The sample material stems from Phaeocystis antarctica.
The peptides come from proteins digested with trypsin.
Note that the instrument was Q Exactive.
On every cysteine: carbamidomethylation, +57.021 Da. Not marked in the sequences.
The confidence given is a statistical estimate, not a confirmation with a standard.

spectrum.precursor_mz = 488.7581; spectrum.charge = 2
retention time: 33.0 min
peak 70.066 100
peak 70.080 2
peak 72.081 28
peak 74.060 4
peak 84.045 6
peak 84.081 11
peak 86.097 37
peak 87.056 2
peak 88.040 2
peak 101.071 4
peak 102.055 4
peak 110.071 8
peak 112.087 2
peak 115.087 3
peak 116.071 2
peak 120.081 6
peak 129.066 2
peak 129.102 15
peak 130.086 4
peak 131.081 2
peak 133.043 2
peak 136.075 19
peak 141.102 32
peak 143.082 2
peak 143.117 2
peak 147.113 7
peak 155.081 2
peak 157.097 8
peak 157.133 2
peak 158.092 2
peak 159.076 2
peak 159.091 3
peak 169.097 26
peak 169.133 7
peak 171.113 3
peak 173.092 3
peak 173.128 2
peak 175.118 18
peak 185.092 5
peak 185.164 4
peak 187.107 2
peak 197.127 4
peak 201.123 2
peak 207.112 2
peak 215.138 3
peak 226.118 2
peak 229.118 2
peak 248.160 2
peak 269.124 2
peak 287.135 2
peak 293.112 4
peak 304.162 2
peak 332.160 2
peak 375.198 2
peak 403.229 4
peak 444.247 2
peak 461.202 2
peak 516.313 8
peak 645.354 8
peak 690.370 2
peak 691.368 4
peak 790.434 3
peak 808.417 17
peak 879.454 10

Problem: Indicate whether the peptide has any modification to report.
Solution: None.

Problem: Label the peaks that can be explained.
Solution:
70.066  imm P
72.081  imm V
84.045  imm E-H2O
86.097  imm L/I
102.055  imm E
112.087  imm R-NH3
136.075  imm Y
141.102  a2
158.092  y1-NH3
169.097  b2
175.118  y1
201.123  internal-VE-CO
229.118  internal-VE
287.135  y2-NH3
293.112  internal-YE
304.162  y2
332.160  b3
403.229  y3
461.202  b4
516.313  y4
645.354  y5
808.417  y6
879.454  y7

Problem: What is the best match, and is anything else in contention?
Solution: PAYEIVER [secure]

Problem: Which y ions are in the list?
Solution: y1, y2, y3, y4, y5, y6 and y7.

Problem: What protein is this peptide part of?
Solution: Rab GDP dissociation inhibitor (PANT1444_LOCUS17475, A0A7S0HWU8), residues 220 to 227.